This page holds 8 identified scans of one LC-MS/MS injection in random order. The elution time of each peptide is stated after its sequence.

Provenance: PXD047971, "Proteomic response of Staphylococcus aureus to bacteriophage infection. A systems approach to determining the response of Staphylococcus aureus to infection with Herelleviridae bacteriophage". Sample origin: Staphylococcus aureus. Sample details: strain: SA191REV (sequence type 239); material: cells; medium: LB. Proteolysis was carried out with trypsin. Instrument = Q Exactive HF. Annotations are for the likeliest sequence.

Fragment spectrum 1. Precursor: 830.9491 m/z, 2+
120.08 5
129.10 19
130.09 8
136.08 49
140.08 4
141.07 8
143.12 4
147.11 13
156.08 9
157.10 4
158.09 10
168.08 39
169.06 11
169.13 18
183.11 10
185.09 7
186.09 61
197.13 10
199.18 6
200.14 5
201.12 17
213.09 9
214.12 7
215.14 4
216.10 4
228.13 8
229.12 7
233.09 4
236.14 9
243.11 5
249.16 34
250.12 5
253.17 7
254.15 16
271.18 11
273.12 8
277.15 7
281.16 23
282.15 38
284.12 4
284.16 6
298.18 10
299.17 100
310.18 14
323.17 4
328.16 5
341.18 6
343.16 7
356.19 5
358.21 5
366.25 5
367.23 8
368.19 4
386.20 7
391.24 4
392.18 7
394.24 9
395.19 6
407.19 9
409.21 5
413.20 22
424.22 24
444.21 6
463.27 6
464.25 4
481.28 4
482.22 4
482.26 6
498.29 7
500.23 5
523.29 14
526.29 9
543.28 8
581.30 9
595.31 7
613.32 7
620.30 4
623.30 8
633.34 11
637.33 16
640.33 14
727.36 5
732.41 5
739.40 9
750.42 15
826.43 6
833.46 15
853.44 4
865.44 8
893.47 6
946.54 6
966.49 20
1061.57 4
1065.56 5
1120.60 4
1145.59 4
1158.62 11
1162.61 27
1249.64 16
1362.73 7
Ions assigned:
129.10: y1-H2O
130.09: y1-NH3
136.08: imm(Y)
147.11: y1
157.10: int(SP-CO)
158.09: a2
168.08: b2-H2O
169.06: b2-NH3
169.13: int(PV-CO)
183.11: int(IS-H2O)
185.09: int(SP)
186.09: b2
197.13: int(PV)
200.14: int(LN-CO)
201.12: int(IS)
214.12: int(NV)
228.13: int(LN)
229.12: int(DL)
271.18: a3
281.16: b3-H2O
282.15: b3-NH3
284.16: int(SPV)
298.18: int(ISP)
299.17: b3
310.18: y2
328.16: int(NVN)
343.16: int(DLN)
394.24: b4-H2O
407.19: y3-NH3
413.20: int(PVTD)
424.22: y3
444.21: int(TDLN)
481.28: b5-H2O
482.26: b5-NH3
523.29: y4
526.29: int(PVTDL)
620.30: y5-NH3
637.33: y5
640.33: int(PVTDLN)
750.42: y6
865.44: y7
893.47: b9-H2O
966.49: y8
1065.56: y9
1120.60: b11-H2O
1145.59: y10-NH3
1162.61: y10
1249.64: y11
1362.73: y12
Candidate sequences:
- QGIISPVTDLNVNYK [99%]
tR = 82.7 min

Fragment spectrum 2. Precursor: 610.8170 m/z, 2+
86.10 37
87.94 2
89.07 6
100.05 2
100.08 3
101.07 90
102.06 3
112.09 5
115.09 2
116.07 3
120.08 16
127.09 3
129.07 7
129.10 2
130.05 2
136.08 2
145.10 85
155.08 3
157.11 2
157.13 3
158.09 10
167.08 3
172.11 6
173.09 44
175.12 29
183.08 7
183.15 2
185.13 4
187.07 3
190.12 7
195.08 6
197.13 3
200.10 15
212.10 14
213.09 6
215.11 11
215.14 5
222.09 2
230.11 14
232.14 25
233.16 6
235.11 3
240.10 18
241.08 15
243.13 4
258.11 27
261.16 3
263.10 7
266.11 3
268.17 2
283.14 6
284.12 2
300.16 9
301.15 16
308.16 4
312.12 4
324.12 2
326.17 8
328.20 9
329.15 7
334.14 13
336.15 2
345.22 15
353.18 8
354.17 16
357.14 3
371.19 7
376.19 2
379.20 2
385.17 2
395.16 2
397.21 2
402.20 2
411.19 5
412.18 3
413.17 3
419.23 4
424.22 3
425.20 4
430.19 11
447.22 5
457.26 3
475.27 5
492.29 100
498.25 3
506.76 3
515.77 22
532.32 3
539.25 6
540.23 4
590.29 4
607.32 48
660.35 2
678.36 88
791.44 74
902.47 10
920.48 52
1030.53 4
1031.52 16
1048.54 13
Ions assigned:
86.10: imm(L/I)
101.07: imm(Q)
102.06: imm(E)
112.09: imm(R-NH3)
120.08: imm(F)
145.10: a2
155.08: b2-H2O
157.11: y1-H2O
157.13: int(LA-CO)
158.09: y1-NH3
172.11: int(AQ-CO)
173.09: b2
175.12: y1
185.13: int(LA)
187.07: int(AD)
200.10: int(AQ)
215.11: y2-NH3
215.14: int(EL-CO)
230.11: int(QE-CO)
232.14: y2
233.16: int(FL-CO)
235.11: int(DF-CO)
240.10: int(QE-H2O)
243.13: int(EL)
258.11: int(QE)
261.16: int(FL)
263.10: int(DF)
283.14: b3-H2O
284.12: b3-NH3
300.16: int(LAD)
301.15: b3
328.20: y3-NH3
329.15: int(AQE)
334.14: int(ADF)
345.22: y3
353.18: int(QEL-H2O)
371.19: int(QEL)
376.19: int(DFL)
402.20: a4
412.18: b4-H2O
413.17: b4-NH3
430.19: b4
447.22: int(LADF)
475.27: y4-NH3
492.29: y4
515.77: y9-H2O^2
590.29: y5-NH3
607.32: y5
660.35: y6-H2O
678.36: y6
791.44: y7
902.47: y8-H2O
920.48: y8
1030.53: y9-H2O
1031.52: y9-NH3
1048.54: y9
Candidate sequences:
- TAQELADFLGR [99%]
tR = 82.3 min

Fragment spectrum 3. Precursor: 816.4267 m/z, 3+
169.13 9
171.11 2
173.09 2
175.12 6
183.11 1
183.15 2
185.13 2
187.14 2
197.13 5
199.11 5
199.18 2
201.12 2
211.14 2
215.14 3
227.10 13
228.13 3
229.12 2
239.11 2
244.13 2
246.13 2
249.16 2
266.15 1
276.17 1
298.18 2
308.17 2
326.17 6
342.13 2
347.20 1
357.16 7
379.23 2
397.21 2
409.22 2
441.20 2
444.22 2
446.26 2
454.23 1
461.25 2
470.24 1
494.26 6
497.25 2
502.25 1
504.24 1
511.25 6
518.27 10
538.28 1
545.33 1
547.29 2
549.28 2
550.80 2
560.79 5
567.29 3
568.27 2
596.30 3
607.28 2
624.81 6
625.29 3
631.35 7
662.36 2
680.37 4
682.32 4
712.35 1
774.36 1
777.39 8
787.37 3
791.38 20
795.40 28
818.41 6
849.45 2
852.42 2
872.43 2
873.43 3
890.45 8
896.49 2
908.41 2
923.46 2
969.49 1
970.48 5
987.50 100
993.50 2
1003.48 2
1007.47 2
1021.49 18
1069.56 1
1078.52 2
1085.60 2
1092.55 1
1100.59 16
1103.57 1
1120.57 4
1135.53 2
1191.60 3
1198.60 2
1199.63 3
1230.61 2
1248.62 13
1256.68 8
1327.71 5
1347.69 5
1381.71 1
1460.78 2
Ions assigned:
169.13: int(PV-CO)
171.11: b2
173.09: int(AT)
175.12: y1
183.15: int(LP-CO)
187.14: int(TL-CO)
197.13: int(PV)
199.11: int(PE-CO)
201.12: int(LD-CO)
211.14: int(LP)
215.14: int(TL)
227.10: int(PE)
228.13: int(VAG)
229.12: int(LD)
239.11: int(HT)
276.17: y2
308.17: b3
326.17: int(LDP)
342.13: int(DPE)
347.20: y3
357.16: int(PVC(cam))
397.21: int(PEVA)
409.22: b4
441.20: int(DPEV)
444.22: y4-NH3
454.23: int(PEVAG)
461.25: y4
470.24: int(LPVC(cam))
494.26: y9^2
502.25: b10-H2O^2
511.25: b10^2
518.27: y5
549.28: b6-H2O
550.80: y10^2
560.79: b11^2
567.29: b6
596.30: b12^2
624.81: b13^2
631.35: y6
662.36: b7-H2O
680.37: b7
774.36: y7-NH3
777.39: b8-H2O
791.38: y7
795.40: b8
872.43: y8-H2O
873.43: y8-NH3
890.45: y8
969.49: y9-H2O
970.48: y9-NH3
987.50: y9
993.50: a10
1003.48: b10-H2O
1021.49: b10
1100.59: y10
1120.57: b11
1191.60: b12
1230.61: b13-H2O
1248.62: b13
1256.68: y12
1327.71: y13
1347.69: b14
1460.78: b15
Candidate sequences:
- IGHTGTLDPEVAGVLPVC(cam)IGNATR [99%]
tR = 89.4 min

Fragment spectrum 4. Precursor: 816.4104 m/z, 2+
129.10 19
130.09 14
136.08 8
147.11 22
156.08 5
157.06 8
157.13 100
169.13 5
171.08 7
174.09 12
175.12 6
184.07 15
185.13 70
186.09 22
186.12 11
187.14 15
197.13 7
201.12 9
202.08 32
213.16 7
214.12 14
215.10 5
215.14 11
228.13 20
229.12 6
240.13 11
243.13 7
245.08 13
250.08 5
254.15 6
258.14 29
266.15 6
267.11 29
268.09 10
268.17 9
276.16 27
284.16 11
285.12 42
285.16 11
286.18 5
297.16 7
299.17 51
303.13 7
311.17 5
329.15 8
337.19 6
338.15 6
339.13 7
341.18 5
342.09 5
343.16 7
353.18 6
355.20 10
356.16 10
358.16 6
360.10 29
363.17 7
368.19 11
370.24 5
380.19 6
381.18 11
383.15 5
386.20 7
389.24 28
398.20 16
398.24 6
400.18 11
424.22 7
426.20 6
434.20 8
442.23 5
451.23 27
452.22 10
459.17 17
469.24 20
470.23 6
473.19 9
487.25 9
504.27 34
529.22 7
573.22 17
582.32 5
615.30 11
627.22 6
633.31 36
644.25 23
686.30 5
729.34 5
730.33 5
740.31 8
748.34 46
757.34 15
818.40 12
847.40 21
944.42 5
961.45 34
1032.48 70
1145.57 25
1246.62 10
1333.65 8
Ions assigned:
129.10: y1-H2O
130.09: y1-NH3
147.11: y1
157.13: a2
174.09: int(NS-CO)
184.07: int(NS-H2O)
185.13: b2
186.09: int(AN)
186.12: int(NV-CO)
187.14: int(TI-CO)
197.13: int(TI-H2O)
201.12: int(DI-CO)
202.08: int(NS)
214.12: int(NV)
215.10: int(VD)
215.14: int(TI)
228.13: int(LN)
229.12: int(DI)
243.13: int(IE)
245.08: int(DE)
258.14: y2-H2O
268.17: int(TIA-H2O)
276.16: y2
285.12: int(NST-H2O)
285.16: int(ANV)
286.18: int(TIA)
299.17: b3
303.13: int(NST)
329.15: int(NVD)
342.09: int(DED-H2O)
358.16: int(EDI)
360.10: int(DED)
368.19: b4-H2O
386.20: b4
389.24: y3
398.24: int(IANV)
400.18: int(ANVD)
459.17: int(VDED)
469.24: b5-H2O
470.23: b5-NH3
473.19: int(DEDI)
487.25: b5
504.27: y4
582.32: b6-H2O
615.30: y5-H2O
633.31: y5
730.33: y6-H2O
748.34: y6
847.40: y7
944.42: y8-NH3
961.45: y8
1032.48: y9
1145.57: y10
1246.62: y11
1333.65: y12
Candidate sequences:
- ALNSTIANVDEDIEK [99%]
tR = 71.5 min

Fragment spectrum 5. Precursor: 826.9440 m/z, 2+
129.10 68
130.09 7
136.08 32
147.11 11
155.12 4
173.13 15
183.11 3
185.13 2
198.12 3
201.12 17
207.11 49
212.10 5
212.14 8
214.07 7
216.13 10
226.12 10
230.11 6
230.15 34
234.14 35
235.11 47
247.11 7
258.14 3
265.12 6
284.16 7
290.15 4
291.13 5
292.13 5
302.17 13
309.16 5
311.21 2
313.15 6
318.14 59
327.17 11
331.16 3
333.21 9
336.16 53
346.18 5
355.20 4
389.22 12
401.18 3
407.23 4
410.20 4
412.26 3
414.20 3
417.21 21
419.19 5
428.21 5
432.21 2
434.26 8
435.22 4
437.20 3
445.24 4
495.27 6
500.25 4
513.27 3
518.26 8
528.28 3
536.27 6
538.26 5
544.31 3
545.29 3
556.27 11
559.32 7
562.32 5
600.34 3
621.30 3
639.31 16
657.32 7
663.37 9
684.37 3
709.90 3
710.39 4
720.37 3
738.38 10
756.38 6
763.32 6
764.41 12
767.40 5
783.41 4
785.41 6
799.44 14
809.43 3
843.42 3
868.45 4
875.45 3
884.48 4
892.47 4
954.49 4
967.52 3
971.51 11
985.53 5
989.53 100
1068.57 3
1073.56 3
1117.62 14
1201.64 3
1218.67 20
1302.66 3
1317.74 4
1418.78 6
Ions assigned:
129.10: y1-H2O
130.09: y1-NH3
136.08: imm(Y)
147.11: y1
173.13: int(TV-CO)
183.11: int(TV-H2O)
198.12: int(PQ-CO)
201.12: int(TV)
207.11: a2
212.10: int(QT-H2O)
212.14: int(TK-H2O)
216.13: y2-H2O
226.12: int(PQ)
230.11: int(QT)
230.15: int(TK)
234.14: y2
235.11: b2
247.11: int(YT-H2O)
265.12: int(YT)
284.16: int(TVT-H2O)
302.17: int(TVT)
309.16: int(PQT-H2O)
313.15: int(QTT-H2O)
318.14: b3-H2O
327.17: int(PQT)
331.16: int(QTT)
333.21: y3
336.16: b3
407.23: a4
417.21: b4-H2O
428.21: int(PQTT)
432.21: int(TTQT)
434.26: y4
435.22: b4
445.24: b8^2
495.27: y9^2
518.26: b5-H2O
536.27: b5
544.31: y5-H2O
545.29: y5-NH3
556.27: int(PQTTQ)
559.32: y10^2
562.32: y5
657.32: int(PQTTQT)
663.37: y6
709.90: y13^2
764.41: y7
875.45: y8-NH3
892.47: y8
971.51: y9-H2O
989.53: y9
1073.56: b10-H2O
1117.62: y10
1218.67: y11
1302.66: b12-H2O
1317.74: y12
1418.78: y13
Candidate sequences:
- AYTVTKPQTTQTVSK [99%]
tR = 42.2 min

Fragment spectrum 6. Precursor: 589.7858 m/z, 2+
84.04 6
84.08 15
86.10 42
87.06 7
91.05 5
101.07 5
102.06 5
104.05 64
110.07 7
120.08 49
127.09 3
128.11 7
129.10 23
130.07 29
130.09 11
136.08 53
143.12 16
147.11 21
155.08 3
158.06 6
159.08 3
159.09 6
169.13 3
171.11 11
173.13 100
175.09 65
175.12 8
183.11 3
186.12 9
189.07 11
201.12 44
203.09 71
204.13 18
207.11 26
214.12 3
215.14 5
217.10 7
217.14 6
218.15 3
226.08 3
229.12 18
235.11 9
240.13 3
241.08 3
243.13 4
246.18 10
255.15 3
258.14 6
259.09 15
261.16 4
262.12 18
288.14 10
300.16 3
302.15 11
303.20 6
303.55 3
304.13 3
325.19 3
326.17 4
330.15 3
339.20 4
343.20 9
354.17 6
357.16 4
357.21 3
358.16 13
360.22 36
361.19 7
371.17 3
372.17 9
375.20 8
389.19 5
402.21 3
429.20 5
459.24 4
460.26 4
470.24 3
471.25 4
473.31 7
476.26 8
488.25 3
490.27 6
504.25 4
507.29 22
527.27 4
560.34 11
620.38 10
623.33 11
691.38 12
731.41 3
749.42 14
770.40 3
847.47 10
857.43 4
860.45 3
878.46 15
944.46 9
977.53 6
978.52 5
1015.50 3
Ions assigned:
120.08: imm(F)
136.08: imm(Y)
175.12: y1
207.11: a2
217.10: b2-H2O
235.11: b2
304.13: b3-H2O
402.21: y3-NH3
459.24: y4-NH3
476.26: y4
623.33: y5
770.40: y6
857.43: y7
944.46: y8
1015.50: y9
Candidate sequences:
- YASSFFGPFR [99%]
Likely co-fragmented peptide: SIMGVMSLGVGK, 2+, precursor 589.82. Ions: y1 147.11, b2 201.12, y2 204.13, y3 303.20, y4 360.22, b4 389.19, y5 473.31, b5 488.25, y6 560.34, y7 691.38, y9 847.47
tR = 86.9 min

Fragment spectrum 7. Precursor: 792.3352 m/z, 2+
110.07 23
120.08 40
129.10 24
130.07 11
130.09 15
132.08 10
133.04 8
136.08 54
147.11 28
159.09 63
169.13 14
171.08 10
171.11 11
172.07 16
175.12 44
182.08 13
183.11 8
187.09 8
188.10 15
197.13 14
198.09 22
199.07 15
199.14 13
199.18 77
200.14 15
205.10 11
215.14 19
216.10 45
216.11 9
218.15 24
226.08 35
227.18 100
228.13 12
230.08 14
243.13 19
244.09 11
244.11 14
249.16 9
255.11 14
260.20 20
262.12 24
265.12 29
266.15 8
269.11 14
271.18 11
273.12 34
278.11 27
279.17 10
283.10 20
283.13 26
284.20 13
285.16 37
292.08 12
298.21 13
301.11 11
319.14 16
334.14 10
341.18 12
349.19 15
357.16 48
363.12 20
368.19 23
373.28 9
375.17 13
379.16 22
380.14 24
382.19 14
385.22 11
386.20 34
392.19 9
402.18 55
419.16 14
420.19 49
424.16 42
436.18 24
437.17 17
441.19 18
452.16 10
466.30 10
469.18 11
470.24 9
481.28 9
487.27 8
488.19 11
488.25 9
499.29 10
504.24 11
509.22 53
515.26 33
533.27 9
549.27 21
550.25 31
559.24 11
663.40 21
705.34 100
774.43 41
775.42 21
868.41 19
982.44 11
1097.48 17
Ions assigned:
129.10: y1-H2O
130.09: y1-NH3
133.04: imm(C(cam))
136.08: imm(Y)
147.11: y1
159.09: imm(W)
200.14: y2-H2O
216.10: a2
218.15: y2
226.08: b2-H2O
244.09: b2
273.12: a3
283.10: b3-H2O
301.11: b3
349.19: y3
357.16: int(PVC(cam))
363.12: int(C(cam)MA)
375.17: int(NYP)
469.18: b4-H2O
509.22: y4
559.24: int(PVC(cam)MA)
705.34: y6
868.41: y7
982.44: y8
1097.48: y9
Candidate sequences:
- ENGWDNYPVC(cam)MAK [99%]
tR = 72.3 min

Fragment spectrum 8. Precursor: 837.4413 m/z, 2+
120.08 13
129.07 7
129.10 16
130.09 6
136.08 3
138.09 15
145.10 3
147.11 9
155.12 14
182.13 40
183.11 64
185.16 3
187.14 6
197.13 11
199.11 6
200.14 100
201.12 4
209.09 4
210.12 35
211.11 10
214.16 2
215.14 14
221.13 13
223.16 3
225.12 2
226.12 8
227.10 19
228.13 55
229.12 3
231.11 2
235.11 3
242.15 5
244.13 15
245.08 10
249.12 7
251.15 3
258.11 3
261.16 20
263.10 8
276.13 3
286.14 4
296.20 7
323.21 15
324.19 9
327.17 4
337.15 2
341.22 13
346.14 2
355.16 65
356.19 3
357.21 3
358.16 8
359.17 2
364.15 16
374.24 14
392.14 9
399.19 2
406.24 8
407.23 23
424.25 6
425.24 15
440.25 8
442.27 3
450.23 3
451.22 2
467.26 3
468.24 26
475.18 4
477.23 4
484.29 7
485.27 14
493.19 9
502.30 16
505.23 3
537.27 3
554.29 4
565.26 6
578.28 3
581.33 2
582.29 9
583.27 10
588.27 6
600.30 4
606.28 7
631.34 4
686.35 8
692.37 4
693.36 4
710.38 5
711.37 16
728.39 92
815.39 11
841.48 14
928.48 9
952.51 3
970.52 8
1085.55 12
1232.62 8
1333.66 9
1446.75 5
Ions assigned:
120.08: imm(F)
129.10: y1-H2O
130.09: y1-NH3
147.11: y1
187.14: int(IT-CO)
197.13: int(IT-H2O)
199.11: int(PE-CO)
200.14: a2
209.09: int(PE-H2O)
210.12: b2-H2O
211.11: b2-NH3
214.16: int(QL-CO)
215.14: int(IT)
221.13: int(TF-CO)
227.10: int(PE)
228.13: b2
231.11: int(TF-H2O)
235.11: int(FD-CO)
242.15: int(QL)
244.13: y2-NH3
245.08: int(DE)
249.12: int(TF)
258.11: int(EQ)
261.16: y2
263.10: int(FD)
323.21: b3-H2O
324.19: b3-NH3
337.15: int(PEQ-H2O)
341.22: b3
346.14: int(TFD-H2O)
355.16: int(PEQ)
356.19: int(QLN)
357.21: y3-NH3
358.16: int(DEL)
364.15: int(TFD)
374.24: y3
392.14: int(FDE)
424.25: b4-H2O
425.24: b4-NH3
442.27: b4
468.24: int(LPEQ)
477.23: int(ITFD)
484.29: y4-H2O
485.27: y4-NH3
493.19: int(TFDE)
502.30: y4
505.23: int(FDEL)
582.29: int(PEQLN)
631.34: y5
686.35: b6-H2O
710.38: y6-H2O
711.37: y6-NH3
728.39: y6
815.39: b7-H2O
841.48: y7
928.48: b8-H2O
952.51: y8-H2O
970.52: y8
1085.55: y9
1232.62: y10
1333.66: y11
1446.75: y12
Candidate sequences:
- QVITFDELPEQLNK [99%]
tR = 87.1 min